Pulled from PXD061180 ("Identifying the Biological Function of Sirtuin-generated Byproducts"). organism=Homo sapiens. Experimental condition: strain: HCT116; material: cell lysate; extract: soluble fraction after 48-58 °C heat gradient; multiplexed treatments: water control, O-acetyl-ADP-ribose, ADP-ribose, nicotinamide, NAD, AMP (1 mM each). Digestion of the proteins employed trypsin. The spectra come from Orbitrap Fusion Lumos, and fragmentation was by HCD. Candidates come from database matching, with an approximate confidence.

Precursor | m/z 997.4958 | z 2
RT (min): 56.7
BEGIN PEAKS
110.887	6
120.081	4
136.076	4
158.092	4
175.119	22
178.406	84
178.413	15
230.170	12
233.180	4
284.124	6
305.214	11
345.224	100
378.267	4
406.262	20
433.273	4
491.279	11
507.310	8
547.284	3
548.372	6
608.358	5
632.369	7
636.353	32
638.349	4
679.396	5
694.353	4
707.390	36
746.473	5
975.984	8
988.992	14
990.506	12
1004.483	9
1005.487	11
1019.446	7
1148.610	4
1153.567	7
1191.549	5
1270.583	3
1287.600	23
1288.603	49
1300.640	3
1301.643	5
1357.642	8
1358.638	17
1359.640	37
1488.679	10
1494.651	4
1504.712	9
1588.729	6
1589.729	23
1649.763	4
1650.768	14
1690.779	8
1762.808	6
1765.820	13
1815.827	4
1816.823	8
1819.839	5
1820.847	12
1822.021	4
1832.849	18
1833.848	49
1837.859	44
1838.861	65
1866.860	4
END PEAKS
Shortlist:
1) (tmtpro)-TTEAPGEYFFSDGIR, probability 99%
Modified residues: a TMTpro tag on the N-terminus
Mass error: +0.8 ppm
Explained intensity: 38%
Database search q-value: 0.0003
Protein: Inosine-5'-monophosphate dehydrogenase 2 (IMPDH2, P12268)
Residues: 393-407
Observed mass: 1992.977 Da
Stretches of unproven order: P5-E7, S11-D12, G13-I14
Annotated peaks: y3 = 345.224; b4 = 707.390; b3 = 636.353; y11 = 1287.600; y1 = 175.119; b1 = 406.262; y12 = 1358.638; b7 = 990.506; y8 M+1 = 1005.487; tag ion = 305.214; y8 = 1004.483; b2 = 507.310; b8 = 1153.567; y14 = 1588.729; internal-PGE = 284.124; a3 = 608.358; a4 = 679.396; b9 M+1 = 1301.643; F immonium = 120.081; y1-17 = 158.092; b12 = 1649.763; a1 = 378.267; Y immonium = 136.076; y6 = 694.353; y5 = 547.284; b9 = 1300.640; y11-17 = 1270.583